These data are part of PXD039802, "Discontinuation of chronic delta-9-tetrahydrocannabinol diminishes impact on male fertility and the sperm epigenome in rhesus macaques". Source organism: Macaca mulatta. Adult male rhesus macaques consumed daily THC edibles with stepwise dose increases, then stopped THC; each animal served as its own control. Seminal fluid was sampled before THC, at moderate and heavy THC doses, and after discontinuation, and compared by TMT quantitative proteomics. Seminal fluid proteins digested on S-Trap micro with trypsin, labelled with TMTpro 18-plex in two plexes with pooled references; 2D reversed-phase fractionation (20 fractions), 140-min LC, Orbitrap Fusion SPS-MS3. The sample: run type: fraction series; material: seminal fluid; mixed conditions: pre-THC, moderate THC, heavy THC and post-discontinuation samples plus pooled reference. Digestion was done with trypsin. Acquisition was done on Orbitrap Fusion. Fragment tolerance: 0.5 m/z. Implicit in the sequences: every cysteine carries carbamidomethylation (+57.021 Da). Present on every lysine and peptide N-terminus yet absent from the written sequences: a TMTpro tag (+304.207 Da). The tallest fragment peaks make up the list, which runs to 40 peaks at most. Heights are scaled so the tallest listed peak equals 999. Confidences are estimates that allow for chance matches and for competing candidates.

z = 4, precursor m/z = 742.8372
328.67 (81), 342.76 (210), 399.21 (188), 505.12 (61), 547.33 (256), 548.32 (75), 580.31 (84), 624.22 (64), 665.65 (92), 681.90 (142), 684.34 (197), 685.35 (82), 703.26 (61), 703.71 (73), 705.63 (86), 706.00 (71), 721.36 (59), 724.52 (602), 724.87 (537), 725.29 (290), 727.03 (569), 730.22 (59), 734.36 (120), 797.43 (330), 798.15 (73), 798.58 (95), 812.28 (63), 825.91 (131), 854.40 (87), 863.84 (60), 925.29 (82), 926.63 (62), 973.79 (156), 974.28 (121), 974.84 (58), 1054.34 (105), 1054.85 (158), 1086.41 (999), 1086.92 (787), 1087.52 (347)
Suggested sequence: NQHIPQYCGSCWAHASTSAM[Oxidation]ADR
How sure: 90%
Modifications: oxidation on M20
Theoretical neutral mass: 2967.3135 Da
Cleavages seen: 7 of 22
Source protein: Cathepsin Z (CTSZ, G7N4B3)
Observed mass: 2967.320 Da
Interpreted peaks: 342.76: b3^2 | 399.21: b4^2 | 547.33: b2 | 548.32: b2+i | 684.34: b3 | 685.35: b3+i | 705.63: b15^3 | 724.52: y19^3 | 797.43: b4 | 812.28: y15^2 | 854.40: y8 | 925.29: y9 | 973.79: y17^2 | 1086.41: y19^2